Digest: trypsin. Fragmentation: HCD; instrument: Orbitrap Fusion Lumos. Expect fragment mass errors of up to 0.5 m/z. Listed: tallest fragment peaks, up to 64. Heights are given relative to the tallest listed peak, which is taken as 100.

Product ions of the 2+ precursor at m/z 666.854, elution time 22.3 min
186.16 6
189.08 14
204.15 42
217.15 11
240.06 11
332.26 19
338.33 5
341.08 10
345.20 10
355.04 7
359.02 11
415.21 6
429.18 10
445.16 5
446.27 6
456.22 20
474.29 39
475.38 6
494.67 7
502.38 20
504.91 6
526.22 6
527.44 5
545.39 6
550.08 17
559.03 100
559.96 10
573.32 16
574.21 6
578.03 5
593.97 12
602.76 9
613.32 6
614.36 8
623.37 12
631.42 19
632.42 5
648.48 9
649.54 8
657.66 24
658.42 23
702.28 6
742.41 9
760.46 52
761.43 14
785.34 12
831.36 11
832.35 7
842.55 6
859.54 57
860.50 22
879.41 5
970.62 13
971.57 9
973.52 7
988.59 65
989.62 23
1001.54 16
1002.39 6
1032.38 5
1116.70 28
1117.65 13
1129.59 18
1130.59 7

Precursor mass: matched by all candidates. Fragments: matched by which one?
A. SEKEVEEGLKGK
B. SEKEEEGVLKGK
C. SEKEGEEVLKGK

Selected: A, SEKEVEEGLKGK.

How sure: very high
Assigned peaks: y2-H2O (186.16) | a2 (189.08) | y2 (204.15) | b2 (217.15) | y3 (332.26) | b3 (345.20) | a4 (446.27) | b4-H2O (456.22) | b4 (474.29) | b4+i (475.38) | y5 (502.38) | a5 (545.39) | y10(2+) (559.03) | b5 (573.32) | b5+i (574.21) | b11(2+) (593.97) | y6-H2O (613.32) | y6-NH3 or y11-H2O(2+) (614.36) | y11(2+) (623.37) | y6 (631.42) | y6+i (632.42) | b6 (702.28) | y7-H2O (742.41) | y7 (760.46) | y7+i (761.43) | b7 (831.36) | b7+i (832.35) | y8-NH3 (842.55) | y8 (859.54) | y8+i (860.50) | a9 (973.52) | y9 (988.59) | y9+i (989.62) | b9 (1001.54) | b9+i (1002.39) | y10 (1116.70) | y10+i (1117.65) | b10 (1129.59) | b10+i (1130.59)